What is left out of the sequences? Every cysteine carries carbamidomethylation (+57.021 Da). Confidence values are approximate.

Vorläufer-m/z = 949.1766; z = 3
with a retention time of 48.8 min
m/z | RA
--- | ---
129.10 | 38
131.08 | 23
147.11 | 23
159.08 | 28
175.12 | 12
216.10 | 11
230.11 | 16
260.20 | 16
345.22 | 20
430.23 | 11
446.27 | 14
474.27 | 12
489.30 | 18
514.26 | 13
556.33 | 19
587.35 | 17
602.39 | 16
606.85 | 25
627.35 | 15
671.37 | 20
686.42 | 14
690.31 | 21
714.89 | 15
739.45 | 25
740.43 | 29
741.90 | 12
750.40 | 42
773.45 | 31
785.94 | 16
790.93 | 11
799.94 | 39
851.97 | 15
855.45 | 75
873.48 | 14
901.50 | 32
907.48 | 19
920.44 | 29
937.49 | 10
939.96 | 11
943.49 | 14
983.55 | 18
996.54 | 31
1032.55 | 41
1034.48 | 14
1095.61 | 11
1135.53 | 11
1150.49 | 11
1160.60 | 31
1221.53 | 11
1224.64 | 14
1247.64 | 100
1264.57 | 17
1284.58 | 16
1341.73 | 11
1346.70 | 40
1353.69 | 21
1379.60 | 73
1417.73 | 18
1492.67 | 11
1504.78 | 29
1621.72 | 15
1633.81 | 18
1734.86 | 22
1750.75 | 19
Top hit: VREELIDKKTESAVSQMQSVIELGR
How sure: 99%
PTMs: none
Theoretical neutral mass: 2844.5015 Da
Bond coverage: 20 of 24
Protein match: Isoleucine--tRNA ligase, cytoplasmic (IARS1, P41252)
Position in protein: 809-833
Measured neutral mass: 2844.508 Da
What each peak is: 175.12 = y1 | 345.22 = y3 | 474.27 = y4 | 587.35 = y5 | 686.42 = y6 | 773.45 = y7 | 901.50 = y8 | 1032.55 = y9 | 1160.60 = y10 | 1247.64 = y11 | 1346.70 = y12 | 1417.73 = y13 | 1504.78 = y14 | 1633.81 = y15 | 1734.86 = y16 | 514.26 = b4 | 627.35 = b5 | 740.43 = b6 | 855.45 = b7 | 983.55 = b8 | 556.33 = b9++ | 606.85 = b10++ | 1341.73 = b11 | 671.37 = b11++ | 714.89 = b12++ | 750.40 = b13++ | 799.94 = b14++ | 907.48 = b16++ | 741.90 = b13-NH3++ | 790.93 = b14-H2O++ | 943.49 = parent-NH3+++ | 216.10 = int(SQ)
Probably mixed in: SAAYERLENTEDIEEVEQHIQTIK, charge 3, m/z 949.14; its peaks: 147.11 = y1 | 159.08 = b2 | 230.11 = b3 | 260.20 = y2 | 489.30 = y4 | 602.39 = y5 | 739.45 = y6 | 920.44 = b8 | 996.54 = y8 | 1034.48 = b9 | 1095.61 = y9 | 1135.53 = b10 | 1353.69 = y11 | 1379.60 = b12 | 1621.72 = b14

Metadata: The biological source of the sample is Homo sapiens. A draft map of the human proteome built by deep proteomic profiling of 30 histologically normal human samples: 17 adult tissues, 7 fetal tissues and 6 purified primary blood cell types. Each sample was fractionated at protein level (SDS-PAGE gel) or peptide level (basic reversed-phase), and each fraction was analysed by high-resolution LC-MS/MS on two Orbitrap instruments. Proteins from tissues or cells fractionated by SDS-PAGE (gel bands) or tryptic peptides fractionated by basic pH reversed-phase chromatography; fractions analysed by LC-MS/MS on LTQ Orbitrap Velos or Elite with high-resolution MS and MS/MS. The sample: clinical group: histologically normal; time: fetal; material: testis; extract: basic reversed-phase peptide fractionation; method: basic reversed-phase fractionation, LTQ Orbitrap Elite; fraction: 28. Proteins were proteolysed with trypsin. Method used for fragmentation: HCD.